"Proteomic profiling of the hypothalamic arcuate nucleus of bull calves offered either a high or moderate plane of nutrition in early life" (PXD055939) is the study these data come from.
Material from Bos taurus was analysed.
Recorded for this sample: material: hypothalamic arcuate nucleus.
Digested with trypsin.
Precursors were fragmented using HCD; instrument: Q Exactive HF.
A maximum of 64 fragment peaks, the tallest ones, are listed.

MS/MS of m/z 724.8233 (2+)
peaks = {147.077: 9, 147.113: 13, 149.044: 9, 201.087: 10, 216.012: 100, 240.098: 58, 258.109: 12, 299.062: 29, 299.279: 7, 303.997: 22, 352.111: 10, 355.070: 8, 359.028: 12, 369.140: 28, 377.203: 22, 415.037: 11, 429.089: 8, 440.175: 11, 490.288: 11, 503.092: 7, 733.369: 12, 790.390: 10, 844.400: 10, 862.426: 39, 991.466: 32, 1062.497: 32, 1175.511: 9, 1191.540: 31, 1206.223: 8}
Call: EQEAEENEITEK
How sure: 99%
Mods: none
Precursor error: +0.4 ppm
Explained intensity: 49%
Protein match: Ubiquitin carboxyl-terminal hydrolase 8 (USP8, Q0IIM6)
Position in protein: 505-516
Protein's organism: Bos taurus
Neutral mass: 1447.632 Da
Residues whose order the peaks leave open: E1-Q2, N7-E8, T10-E11
Fragment annotation: y1 147.11; int EA 201.09; b2-H2O 240.10; b2 258.11; b3-H2O 369.14; y3 377.20; b4-H2O 440.18; y4 490.29; y6 733.37; y7-H2O 844.40; y8 991.47; y9 1062.50; y10 1191.54